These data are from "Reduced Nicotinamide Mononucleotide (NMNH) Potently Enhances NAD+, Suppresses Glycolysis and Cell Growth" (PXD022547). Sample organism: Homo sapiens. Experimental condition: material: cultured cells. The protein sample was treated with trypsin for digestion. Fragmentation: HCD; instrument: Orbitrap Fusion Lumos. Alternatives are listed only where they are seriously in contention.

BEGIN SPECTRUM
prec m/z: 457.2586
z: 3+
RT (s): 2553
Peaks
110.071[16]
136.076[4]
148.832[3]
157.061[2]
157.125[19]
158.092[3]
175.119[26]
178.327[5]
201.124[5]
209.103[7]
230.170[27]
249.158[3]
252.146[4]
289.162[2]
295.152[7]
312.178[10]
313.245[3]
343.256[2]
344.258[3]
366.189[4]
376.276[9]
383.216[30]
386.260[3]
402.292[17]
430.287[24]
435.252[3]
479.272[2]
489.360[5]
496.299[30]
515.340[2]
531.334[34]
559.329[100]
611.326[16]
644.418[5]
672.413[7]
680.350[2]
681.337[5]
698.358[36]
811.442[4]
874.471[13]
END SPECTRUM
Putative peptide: (+229.16)-K(+72.02)ELSDIAHR
ID confidence: leaning
Observed mass: 1368.754 Da
Matched peaks: imm H 110.071, y1-NH3+ 158.092, y1+ 175.119, internal-LS 201.124, internal-AH 209.103, tag ion 230.170, y2-NH3+ 295.152, y2+ 312.178, y3-NH3+ 366.189, y3+ 383.216, a1+ 402.292, b1+ 430.287, y4-NH3+ 479.272, y4+ 496.299, a2+ 531.334, b2+ 559.329, y5+ 611.326, a3+ 644.418, b3+ 672.413, y6-H2O+ 680.350, y6-NH3+ 681.337, y6+ 698.358, y7+ 811.442, b5+ 874.471